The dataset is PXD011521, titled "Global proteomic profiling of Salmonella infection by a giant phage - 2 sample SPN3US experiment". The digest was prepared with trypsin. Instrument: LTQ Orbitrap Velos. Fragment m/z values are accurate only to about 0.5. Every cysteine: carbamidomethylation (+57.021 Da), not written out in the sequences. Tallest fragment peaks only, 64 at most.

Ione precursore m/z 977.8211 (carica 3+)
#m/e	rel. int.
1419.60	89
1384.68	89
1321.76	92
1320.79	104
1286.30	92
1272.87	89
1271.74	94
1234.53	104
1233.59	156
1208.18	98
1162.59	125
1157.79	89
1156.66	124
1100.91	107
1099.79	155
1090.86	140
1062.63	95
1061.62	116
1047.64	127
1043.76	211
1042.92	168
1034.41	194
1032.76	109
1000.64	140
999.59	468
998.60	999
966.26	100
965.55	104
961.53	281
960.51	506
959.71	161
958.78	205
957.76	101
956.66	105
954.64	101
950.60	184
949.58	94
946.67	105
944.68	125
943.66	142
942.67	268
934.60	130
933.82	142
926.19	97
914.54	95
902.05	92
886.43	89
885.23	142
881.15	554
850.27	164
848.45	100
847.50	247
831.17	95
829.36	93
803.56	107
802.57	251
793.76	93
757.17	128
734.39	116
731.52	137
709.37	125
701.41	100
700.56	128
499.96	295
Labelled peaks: 998.60 = y10, 960.51 = b9, 999.59 = y10 13C, 499.96 = y10(2+), 961.53 = b9 13C, 802.57 = y8, 847.50 = b8, 850.27 = y16(2+), 1233.59 = b12, 1099.79 = y11 or y21(2+), 731.52 = y7, 700.56 = y14(2+), 757.17 = y15(2+), 1047.64 = b10, 1162.59 = b11, 1156.66 = y12, 734.39 = b7, 803.56 = y8 13C, 1234.53 = b12 13C, 848.45 = b8 13C, 831.17 = b15(2+), 1271.74 = y13, 1286.30 = b25(2+), 1157.79 = y12 13C, 1272.87 = y13 13C
Match: DSAPESFILSDAWLQDGTPVAADALTLK - very strong
Modifications: none; Molecular formula: C131H203N31O45; Monoisotopic mass: 2930.4549 Da; Error: -4.6 ppm; Matched intensity: 49%; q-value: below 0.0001; Measured neutral mass: 2930.441 Da; Stretches of unproven order: D1-F7, G17-T18, P19-V20, A22-L25, T26-K28